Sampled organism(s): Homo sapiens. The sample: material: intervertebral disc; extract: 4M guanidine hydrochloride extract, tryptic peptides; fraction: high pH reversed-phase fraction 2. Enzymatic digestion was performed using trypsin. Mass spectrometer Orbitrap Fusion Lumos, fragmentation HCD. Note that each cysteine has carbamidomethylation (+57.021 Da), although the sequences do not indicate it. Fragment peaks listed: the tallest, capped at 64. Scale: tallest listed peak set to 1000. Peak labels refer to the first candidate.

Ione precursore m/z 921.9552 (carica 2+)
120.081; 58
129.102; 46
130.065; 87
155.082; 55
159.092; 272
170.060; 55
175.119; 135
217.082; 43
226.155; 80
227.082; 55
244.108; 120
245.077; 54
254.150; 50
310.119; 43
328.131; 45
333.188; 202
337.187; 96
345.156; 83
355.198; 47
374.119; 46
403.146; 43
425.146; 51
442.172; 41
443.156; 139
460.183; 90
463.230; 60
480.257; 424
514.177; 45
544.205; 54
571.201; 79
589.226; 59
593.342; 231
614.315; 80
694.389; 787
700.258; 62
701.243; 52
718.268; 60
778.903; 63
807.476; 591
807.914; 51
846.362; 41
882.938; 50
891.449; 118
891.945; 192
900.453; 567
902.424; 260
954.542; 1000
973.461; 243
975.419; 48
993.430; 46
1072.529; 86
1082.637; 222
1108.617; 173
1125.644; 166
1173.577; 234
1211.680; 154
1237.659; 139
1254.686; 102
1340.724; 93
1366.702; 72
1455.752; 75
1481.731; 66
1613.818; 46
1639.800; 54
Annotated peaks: [(175.119, "y1 +R"), (333.188, "y3 +GT"), (480.257, "y4 +F"), (593.342, "y5 +I"), (694.389, "y6 +T"), (807.476, "y7 +I"), (954.542, "y8 +F"), (1125.644, "y9 +K[Carbamyl]"), (1254.686, "y10 +E"), (244.108, "b2 +WG"), (345.156, "b3 +T"), (460.183, "b4 +D"), (589.226, "b5 +E"), (718.268, "b6 +E"), (463.230, "y4-NH3"), (1108.617, "y9-NH3"), (1237.659, "y10-NH3"), (1366.702, "y11-NH3"), (1481.731, "y12-NH3"), (1639.800, "y14-NH3"), (442.172, "b4-H2O"), (700.258, "b6-H2O"), (217.082, "int TD"), (245.077, "int DE"), (374.119, "int DEE"), (403.146, "int GTDE"), (120.081, "imm(F)"), (159.092, "imm(W)")]
Possible identities: {"WGTDEEK[Carbamyl]FITIFGTR": "highly likely, 90%"}
Formula: C84H123N21O26 | Error: +0.6 ppm | Bond coverage: 12 of 14 | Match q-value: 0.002 | Protein match: Annexin A5 (ANXA5, P08758) | Residues: 187-201 | Protein's organism: Homo sapiens | Neutral mass: 1841.896 Da